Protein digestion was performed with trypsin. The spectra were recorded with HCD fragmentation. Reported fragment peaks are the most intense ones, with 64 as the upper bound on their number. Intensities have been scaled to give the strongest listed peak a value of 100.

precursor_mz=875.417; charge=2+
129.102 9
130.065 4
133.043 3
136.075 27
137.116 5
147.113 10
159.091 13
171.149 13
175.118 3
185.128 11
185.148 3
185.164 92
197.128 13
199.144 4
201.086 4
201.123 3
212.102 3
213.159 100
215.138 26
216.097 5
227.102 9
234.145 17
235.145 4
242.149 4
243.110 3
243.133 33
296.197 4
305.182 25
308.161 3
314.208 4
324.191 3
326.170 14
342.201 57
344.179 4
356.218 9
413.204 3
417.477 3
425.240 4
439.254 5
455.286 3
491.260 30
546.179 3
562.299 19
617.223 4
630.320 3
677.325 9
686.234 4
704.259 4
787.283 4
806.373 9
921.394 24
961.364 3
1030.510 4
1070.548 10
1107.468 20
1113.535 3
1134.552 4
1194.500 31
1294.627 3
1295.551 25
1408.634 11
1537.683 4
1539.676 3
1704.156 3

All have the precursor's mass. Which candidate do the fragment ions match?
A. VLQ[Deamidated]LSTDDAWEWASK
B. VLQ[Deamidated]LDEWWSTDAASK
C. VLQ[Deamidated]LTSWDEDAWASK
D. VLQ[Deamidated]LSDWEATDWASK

C = VLQ[Deamidated]LTSWDEDAWASK. How many b and y ions match? 12 for A, 9 for B, 16 for C and 10 for D.

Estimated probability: 0.99
Matched peaks:
129.102  y1-H2O+
147.113  y1+
159.091  imm W
185.164  a2+
197.128  LT-H2O internal
213.159  b2+
215.138  LT internal
234.145  y2+
243.133  LQ[Deamidated] internal
305.182  y3+
314.208  a3+
324.191  b3-H2O+
326.170  Q[Deamidated]LT-H2O internal
342.201  b3+
344.179  Q[Deamidated]LT internal
356.218  LQ[Deamidated]L internal
455.286  b4+
491.260  y4+
546.179  WDED internal
562.299  y5+
677.325  y6+
806.373  y7+
921.394  y8+
1107.468  y9+
1194.500  y10+
1295.551  y11+
1408.634  y12+
1537.683  y13+